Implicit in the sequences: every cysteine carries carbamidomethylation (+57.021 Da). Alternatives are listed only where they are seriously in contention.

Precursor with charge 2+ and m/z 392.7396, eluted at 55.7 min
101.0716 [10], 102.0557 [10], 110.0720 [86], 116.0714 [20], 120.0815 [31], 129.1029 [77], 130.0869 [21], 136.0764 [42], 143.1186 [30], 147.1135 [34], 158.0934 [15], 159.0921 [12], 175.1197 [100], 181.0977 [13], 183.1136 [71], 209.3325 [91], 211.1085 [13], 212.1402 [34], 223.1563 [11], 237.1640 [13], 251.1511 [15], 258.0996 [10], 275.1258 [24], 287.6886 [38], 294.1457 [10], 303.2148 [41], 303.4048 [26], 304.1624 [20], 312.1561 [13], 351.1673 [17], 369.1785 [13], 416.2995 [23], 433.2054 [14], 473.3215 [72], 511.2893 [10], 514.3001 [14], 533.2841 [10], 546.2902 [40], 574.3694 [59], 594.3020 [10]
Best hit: (-17.03)-QVTGLKR
Confidence: 0.99
Not ruled out: none
Monoisotopic mass: 783.4603 Da
Intensity explained: 42%
Backbone bonds with an ion: 5 of 6
Measured neutral mass: 783.465 Da
What each peak is:
101.0716 [10] (imm(Q)), 102.0557 [10] (unassigned), 110.0720 [86] (unassigned), 116.0714 [20] (unassigned), 120.0815 [31] (unassigned), 129.1029 [77] (unassigned), 130.0869 [21] (unassigned), 136.0764 [42] (unassigned), 143.1186 [30] (unassigned), 147.1135 [34] (unassigned), 158.0934 [15] (y1-17), 159.0921 [12] (unassigned), 175.1197 [100] (y1), 181.0977 [13] (unassigned), 183.1136 [71] (a2), 209.3325 [91] (unassigned), 211.1085 [13] (b2), 212.1402 [34] (unassigned), 223.1563 [11] (unassigned), 237.1640 [13] (y4^2), 251.1511 [15] (unassigned), 258.0996 [10] (unassigned), 275.1258 [24] (unassigned), 287.6886 [38] (y5^2), 294.1457 [10] (b3-18), 303.2148 [41] (y2), 303.4048 [26] (unassigned), 304.1624 [20] (unassigned), 312.1561 [13] (b3), 351.1673 [17] (b4-18), 369.1785 [13] (b4), 416.2995 [23] (y3), 433.2054 [14] (unassigned), 473.3215 [72] (y4), 511.2893 [10] (unassigned), 514.3001 [14] (unassigned), 533.2841 [10] (unassigned), 546.2902 [40] (unassigned), 574.3694 [59] (y5), 594.3020 [10] (unassigned)

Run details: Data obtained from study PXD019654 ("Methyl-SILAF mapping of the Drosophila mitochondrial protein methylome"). The biological material was derived from Drosophila melanogaster. For digestion, trypsin was used. Frag. method: HCD.